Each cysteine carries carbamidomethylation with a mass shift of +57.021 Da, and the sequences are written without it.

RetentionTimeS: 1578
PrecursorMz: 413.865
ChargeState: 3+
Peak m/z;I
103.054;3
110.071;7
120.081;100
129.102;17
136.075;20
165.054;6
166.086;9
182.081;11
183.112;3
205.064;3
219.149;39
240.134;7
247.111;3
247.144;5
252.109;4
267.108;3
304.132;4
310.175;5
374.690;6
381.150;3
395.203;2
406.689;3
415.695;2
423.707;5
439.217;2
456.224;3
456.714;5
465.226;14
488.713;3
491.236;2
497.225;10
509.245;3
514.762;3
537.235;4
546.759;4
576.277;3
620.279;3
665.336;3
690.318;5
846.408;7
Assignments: 182.081 = y1+, 310.175 = y2+, 439.217 = y3+, 576.277 = y4+, 690.318 = y5+, 846.408 = y7+, 423.707 = y7++, 497.225 = y8++, 546.759 = y9++, 247.144 = b2+, 465.226 = y8-CH4SO++, 488.713 = y8-NH3++, 514.762 = y9-CH4SO++, 219.149 = a2+, 205.064 = int. M(+15.99)G, 247.111 = int. VM(+15.99), 252.109 = int. NH, 267.108 = int. HE, 304.132 = int. VM(+15.99)G, 381.150 = int. NHE, 395.203 = int. HEK, 509.245 = int. NHEK, 110.071 = imm H, 120.081 = imm F, 136.075 = imm Y
ID: FVM(+15.99)GVNHEKY (confident)
Modified residues: oxidation on M3
Theoretical neutral mass: 1238.5754 Da
Cleavages seen: 8 of 9
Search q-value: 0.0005
Source protein: Glyceraldehyde-3-phosphate dehydrogenase (GAPDH, P04406)
Position in protein: 131-140
Species: Homo sapiens
Precursor neutral mass: 1238.573 Da
Cleavage: one end was not made by the enzyme

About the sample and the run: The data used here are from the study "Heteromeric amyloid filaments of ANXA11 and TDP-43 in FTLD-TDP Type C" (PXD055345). The material is from Homo sapiens. Sample details: material: prefrontal cortex, sarkosyl-insoluble filament extract; clinical group: FTLD-TDP type C; extract: sarkosyl-insoluble, chymotrypsin digest; fraction: 2. Digested with chymotrypsin. The instrument in this experiment was Q Exactive Plus; ions were fragmented by HCD.